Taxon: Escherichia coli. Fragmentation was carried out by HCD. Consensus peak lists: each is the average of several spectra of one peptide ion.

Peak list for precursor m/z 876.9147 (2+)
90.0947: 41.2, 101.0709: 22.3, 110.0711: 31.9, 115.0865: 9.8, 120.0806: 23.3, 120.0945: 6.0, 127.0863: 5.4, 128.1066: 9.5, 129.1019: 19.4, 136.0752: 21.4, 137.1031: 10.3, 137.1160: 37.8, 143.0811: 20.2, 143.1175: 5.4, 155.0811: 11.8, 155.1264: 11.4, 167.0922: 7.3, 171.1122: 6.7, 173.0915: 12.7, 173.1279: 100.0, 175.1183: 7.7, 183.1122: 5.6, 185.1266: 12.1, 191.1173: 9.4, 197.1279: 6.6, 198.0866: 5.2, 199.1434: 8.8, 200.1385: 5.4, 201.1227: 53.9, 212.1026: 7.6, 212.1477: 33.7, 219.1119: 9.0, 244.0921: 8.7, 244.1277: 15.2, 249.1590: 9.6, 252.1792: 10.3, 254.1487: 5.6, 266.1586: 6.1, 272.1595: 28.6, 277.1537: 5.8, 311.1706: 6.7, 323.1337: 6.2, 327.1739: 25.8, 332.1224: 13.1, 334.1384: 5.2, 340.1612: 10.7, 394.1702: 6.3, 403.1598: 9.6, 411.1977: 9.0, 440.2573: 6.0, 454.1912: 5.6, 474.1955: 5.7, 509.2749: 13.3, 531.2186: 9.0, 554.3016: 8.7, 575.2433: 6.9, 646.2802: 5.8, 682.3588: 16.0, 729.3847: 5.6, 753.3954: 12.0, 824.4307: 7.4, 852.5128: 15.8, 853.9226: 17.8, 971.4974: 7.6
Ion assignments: 173.1279 (a2+), 201.1227 (b2+), 272.1595 (b3+), 120.0806 (immonium F), 129.1019 (y1-H2O+), 183.1122 (b2-H2O+), 254.1487 (b3-H2O+), 334.1384 (int(DFA))
Putative peptide: TVAAM[+57.0215]S[+57.0215]DFAAGANIDGK
Confidence: toss-up, 50%
Other possibilities: TVAAMS[+57.0215]DFAAGANID[+57.0215]GK (long shot, 5%); TVAAMS[+57.0215]D[+57.0215]FAAGANIDGK (long shot, 5%); other (toss-up, 40%)
The site of the modification is ambiguous.